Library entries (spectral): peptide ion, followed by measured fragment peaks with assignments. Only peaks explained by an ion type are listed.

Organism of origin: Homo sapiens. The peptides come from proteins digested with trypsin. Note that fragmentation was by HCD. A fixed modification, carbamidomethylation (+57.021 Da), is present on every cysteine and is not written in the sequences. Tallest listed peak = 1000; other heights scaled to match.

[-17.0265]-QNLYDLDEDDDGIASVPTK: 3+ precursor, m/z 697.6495
101.07 [27] [Q immonium] 102.06 [74] [E immonium] 129.10 [87] [y1-H2O+] 130.09 [24] [y1-NH3+] 136.08 [436] [Y immonium] 143.12 [45] [GI-CO internal] 147.11 [170] [y1+] 171.11 [97] [GI internal]
185.13 [16] [IA internal] 197.13 [22] [VP internal] 199.11 [111] [PT internal] 201.12 [250] [DL-CO internal] 203.07 [18] [DD-CO internal] 217.08 [75] [DE-CO internal] 226.08 [69] [b2+] 227.07 [22] [DE-H2O internal]
229.12 [146] [DL internal] 230.15 [50] [y2-H2O+] 231.06 [58] [DD internal] 240.13 [51] [ASV-H2O internal] 245.08 [169] [DE internal] 248.16 [146] [y2+] 258.14 [17] [ASV internal] 279.10 [85] [YD internal]
288.08 [24] [DDG internal] 311.17 [225] [a3+] 327.20 [79] [y3-H2O+] 339.17 [400] [b3+] 342.09 [51] [DED-H2O internal] 344.14 [52] [DLD internal] 345.21 [1000] [y3+] 358.16 [21] [LDE internal]
360.10 [57] [DED internal] 392.18 [117] [LYD internal] 401.17 [19] [DDGI internal] 403.11 [22] [DDDG internal] 444.28 [79] [y4+] 473.19 [22] [DLDE internal] 474.23 [60] [a4+] 475.13 [17] [DEDD internal]
485.20 [61] [b4-NH3+] 502.23 [111] [b4+] 507.21 [16] [YDLD internal] 531.31 [150] [y5+] 584.34 [26] [y6-H2O+] 600.23 [50] [b5-NH3+] 602.35 [578] [y6+] 617.26 [125] [b5+]
715.44 [18] [y7+] 772.46 [90] [y8+] 887.48 [20] [y9+] 1002.51 [40] [y10+] 1117.54 [24] [y11+]
Estimated confidence: high